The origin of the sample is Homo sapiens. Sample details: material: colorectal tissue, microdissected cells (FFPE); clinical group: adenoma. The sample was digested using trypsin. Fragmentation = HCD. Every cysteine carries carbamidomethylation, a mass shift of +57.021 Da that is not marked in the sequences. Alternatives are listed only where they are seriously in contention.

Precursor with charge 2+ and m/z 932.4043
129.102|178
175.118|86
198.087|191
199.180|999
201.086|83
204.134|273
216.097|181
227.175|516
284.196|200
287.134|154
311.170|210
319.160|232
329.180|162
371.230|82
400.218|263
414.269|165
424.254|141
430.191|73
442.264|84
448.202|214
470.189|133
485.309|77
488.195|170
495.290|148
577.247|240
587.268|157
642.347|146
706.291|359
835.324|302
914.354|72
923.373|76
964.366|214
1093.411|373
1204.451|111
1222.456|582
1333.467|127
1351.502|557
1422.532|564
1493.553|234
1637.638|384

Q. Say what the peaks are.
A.
- y2, 204.134
- y3, 319.160
- y4, 448.202
- y5, 577.247
- y6, 706.291
- y7, 835.324
- y8, 964.366
- y9, 1093.411
- y10, 1222.456
- y11, 1351.502
- y12, 1422.532
- y13, 1493.553
- y15, 1637.638
- b2, 227.175
- b3, 284.196
- b4, 371.230
- b5, 442.264
- b7, 642.347
- y1-H2O, 129.102
- y4-H2O, 430.191
- y10-H2O, 1204.451
- y11-H2O, 1333.467
- b5-H2O, 424.254
- b6-H2O, 495.290
- a2, 199.180
- a5, 414.269
- GSA-H2O internal, 198.087
- AE internal, 201.086
- GSA internal, 216.097
- GSAA internal, 287.134
- LGSA internal, 329.180

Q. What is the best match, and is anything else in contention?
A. LLGSAAEEEEEEEEDGK - near certain

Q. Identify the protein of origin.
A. Nucleolar protein 9 (NOP9, Q86U38), residues 156 to 172.